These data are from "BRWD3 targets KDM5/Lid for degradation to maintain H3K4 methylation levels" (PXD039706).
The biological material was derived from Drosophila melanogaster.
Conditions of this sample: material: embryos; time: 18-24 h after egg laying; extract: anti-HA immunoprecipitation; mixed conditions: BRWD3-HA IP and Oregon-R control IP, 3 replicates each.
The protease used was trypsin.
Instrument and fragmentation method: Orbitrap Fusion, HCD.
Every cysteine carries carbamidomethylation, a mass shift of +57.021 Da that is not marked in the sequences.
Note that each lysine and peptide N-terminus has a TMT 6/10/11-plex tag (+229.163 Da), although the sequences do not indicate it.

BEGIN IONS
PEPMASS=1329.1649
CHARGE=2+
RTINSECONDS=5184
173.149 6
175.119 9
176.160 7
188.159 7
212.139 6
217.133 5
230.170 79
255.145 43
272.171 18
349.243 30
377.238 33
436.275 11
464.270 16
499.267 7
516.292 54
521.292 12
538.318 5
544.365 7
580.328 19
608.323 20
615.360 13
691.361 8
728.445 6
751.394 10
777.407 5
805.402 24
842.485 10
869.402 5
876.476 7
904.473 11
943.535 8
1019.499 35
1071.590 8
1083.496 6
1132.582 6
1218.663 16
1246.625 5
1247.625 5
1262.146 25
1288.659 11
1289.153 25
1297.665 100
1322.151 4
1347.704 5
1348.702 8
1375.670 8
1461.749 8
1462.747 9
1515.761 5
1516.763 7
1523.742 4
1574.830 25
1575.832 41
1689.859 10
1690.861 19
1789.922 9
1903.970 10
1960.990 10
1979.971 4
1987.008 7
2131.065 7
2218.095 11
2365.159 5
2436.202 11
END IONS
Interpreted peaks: 175.119: y1 +R | 272.171: y2 +P | 516.292: y4 +PF | 615.360: y5 +V | 728.445: y6 +L | 842.485: y7 +N | 943.535: y8 +T | 1071.590: y9 +Q | 1218.663: y10 +F | 1347.704: y11 +E | 1461.749: y12 +N | 1574.830: y13 +L | 1689.859: y14 +D | 377.238: b1 +F | 464.270: b2 +S | 521.292: b3 +G | 608.323: b4 +S | 869.402: b6 +M[Oxidation]N | 1083.496: b8 +VD | 255.145: y2-NH3 | 499.267: y4-NH3 | 691.361: b5-CH4SO | 805.402: b6-CH4SO | 904.473: b7-CH4SO | 1019.499: b8-CH4SO | 1132.582: b9-CH4SO | 1246.625: b10-CH4SO | 1375.670: b11-CH4SO | 349.243: a1 | 436.275: a2 | 580.328: a4 | 230.170: intact tag | 1247.625: b10-CH4SO 13C | 1348.702: y11 13C | 1462.747: y12 13C | 1575.832: y13 13C | 1690.861: y14 13C
Plausible peptides:
#1 FSGSM[Oxidation]NVDLNEFQTNLVPFPR, high
Modified residues: oxidation on M5
Elemental formula: C116[13C]4H182N29[15N]O36S
Theoretical neutral mass: 2656.3158 Da
Error: -0.2 ppm
Cleavages seen: 18 of 20
Species: Drosophila melanogaster
Precursor neutral mass: 2656.315 Da